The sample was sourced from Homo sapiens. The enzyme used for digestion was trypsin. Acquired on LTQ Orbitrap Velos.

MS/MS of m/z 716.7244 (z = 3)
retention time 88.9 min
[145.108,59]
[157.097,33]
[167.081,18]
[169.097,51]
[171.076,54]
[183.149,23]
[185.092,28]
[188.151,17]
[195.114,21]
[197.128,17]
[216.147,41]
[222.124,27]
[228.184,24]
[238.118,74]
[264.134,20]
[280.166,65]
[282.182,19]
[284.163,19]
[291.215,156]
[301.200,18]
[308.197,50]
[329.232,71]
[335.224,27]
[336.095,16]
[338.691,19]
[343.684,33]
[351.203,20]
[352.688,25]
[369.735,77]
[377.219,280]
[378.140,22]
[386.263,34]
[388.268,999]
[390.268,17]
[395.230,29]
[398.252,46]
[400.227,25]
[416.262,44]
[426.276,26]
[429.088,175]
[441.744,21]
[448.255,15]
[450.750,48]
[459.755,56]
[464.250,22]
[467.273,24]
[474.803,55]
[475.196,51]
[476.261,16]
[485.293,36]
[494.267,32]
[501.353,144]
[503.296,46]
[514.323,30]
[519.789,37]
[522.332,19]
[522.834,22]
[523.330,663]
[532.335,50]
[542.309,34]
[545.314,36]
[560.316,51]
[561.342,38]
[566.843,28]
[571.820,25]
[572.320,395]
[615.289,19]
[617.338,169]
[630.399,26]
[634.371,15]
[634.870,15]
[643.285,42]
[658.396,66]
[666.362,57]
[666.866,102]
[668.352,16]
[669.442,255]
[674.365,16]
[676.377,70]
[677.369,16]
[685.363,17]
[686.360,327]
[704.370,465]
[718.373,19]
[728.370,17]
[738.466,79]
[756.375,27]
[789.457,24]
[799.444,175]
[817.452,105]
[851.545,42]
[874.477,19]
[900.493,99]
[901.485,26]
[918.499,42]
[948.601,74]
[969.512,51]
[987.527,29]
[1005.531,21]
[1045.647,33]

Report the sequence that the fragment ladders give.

For precursor m/z 716.7244 and charge 3+: neutral mass 2147.151 Da.

Take water plus a proton (19.018) as the start and read the y series from the C-terminus:
y1 291.215: +272.197 = K(+144.10)
y2 388.268: +97.053 = P
y3 501.353: +113.085 = L/I
y5 669.442: +168.089 = a gap that could be A + P
Going from the last y ion to the whole peptide (MH+): 1478.72 = a gap, left open

With a proton (1.007) as the starting point, the b ladder from the N-terminus reads:
b1 216.147: +215.140 = A with the terminal +144.10
b2 329.232: +113.085 = L/I
b3 416.262: +87.030 = S
b4 503.296: +87.034 = S
b5 560.316: +57.020 = G
b6 617.338: +57.022 = G
b7 704.370: +87.032 = S
b8 817.452: +113.082 = L/I
b9 918.499: +101.047 = T
b10 1005.531: +87.032 = S

The complement of y 669.442 lies 474.19 from b 1005.531: a gap, left open

These steps get as far as [+144.1021]-ALSSGGSLTS<gap 474.19><gap 168.089>LPK[+144.1021], leaving the gaps open. Read L as L or I.

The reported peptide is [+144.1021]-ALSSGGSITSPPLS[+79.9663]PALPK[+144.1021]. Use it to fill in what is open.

- PPLS[+79.9663]: calculated 474.188, observed 474.19
- PA: calculated 168.090, observed 168.089
Peptide mass: 2147.148 Da (calculated).

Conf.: 99%
Matched peaks:
- cleaved tag, 145.11
- int. SP-CO, 157.10
- int. SP-H2O, 167.08
- int. PA, 169.10
- int. SP, 185.09
- a1, 188.15
- int. PP, 195.11
- b1, 216.15
- int. PAL, 282.18
- y1, 291.22
- int. PPL, 308.20
- b2, 329.23
- y5++, 335.22
- int. S[+79.9663]PA, 336.10
- y6-H3PO4++, 369.74
- int. PLS[+79.9663], 378.14
- y2, 388.27
- int. SPPL, 395.23
- b3-H2O, 398.25
- b3, 416.26
- y7-H3PO4++, 426.28
- y8-H3PO4++, 474.80
- int. PPLS[+79.9663], 475.20
- y3, 501.35
- b4, 503.30
- y9-H3PO4++, 523.33
- b5-H2O, 542.31
- b5, 560.32
- y10-H3PO4++, 566.84
- y9++, 572.32
- b6, 617.34
- int. PPLS[+79.9663]PA, 643.29
- y11++, 666.36
- y5, 669.44
- a7, 676.38
- a7 isotope, 677.37
- b7-H2O, 686.36
- b7, 704.37
- y6-H3PO4, 738.47
- a8, 789.46
- b8-H2O, 799.44
- b8, 817.45
- y7-H3PO4, 851.55
- b9-H2O, 900.49
- b9-H2O isotope, 901.49
- b9, 918.50
- y8-H3PO4, 948.60
- b10-H2O, 987.53
- b10, 1005.53
- y9-H3PO4, 1045.65